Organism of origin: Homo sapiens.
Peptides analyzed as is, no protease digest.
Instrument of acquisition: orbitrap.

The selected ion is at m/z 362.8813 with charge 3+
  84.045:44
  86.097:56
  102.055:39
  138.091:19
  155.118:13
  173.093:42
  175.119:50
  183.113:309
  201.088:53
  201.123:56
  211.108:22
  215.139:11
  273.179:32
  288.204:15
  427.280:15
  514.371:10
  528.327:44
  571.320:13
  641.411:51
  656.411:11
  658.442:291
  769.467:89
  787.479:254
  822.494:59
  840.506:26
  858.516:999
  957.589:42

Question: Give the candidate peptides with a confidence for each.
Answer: EVAELTRLR
Confidence in the match: near certain, 99%

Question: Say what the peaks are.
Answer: 175.119: y1 +R; 288.204: y2 +L; 273.179: y4^2+ +TR; 658.442: y5 +L; 787.479: y6 +E; 858.516: y7 +A; 957.589: y8 +V; 427.280: y3-NH3; 528.327: y4-NH3; 641.411: y5-NH3; 769.467: y6-H2O; 840.506: y7-H2O; 211.108: b2-H2O; 102.055: a1; 201.123: a2; 173.093: int(AE-CO); 201.088: int(AE); 215.139: int(LT); 84.045: E-H2O immonium; 86.097: L/I immonium

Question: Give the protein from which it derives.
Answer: Spectrin beta chain, non-erythrocytic 1 (SPTBN1, Q01082), residues 833 to 841.

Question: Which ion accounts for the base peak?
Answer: m/z 858.516, ion y7, the last 7 residues (AELTRLR), charge 1+.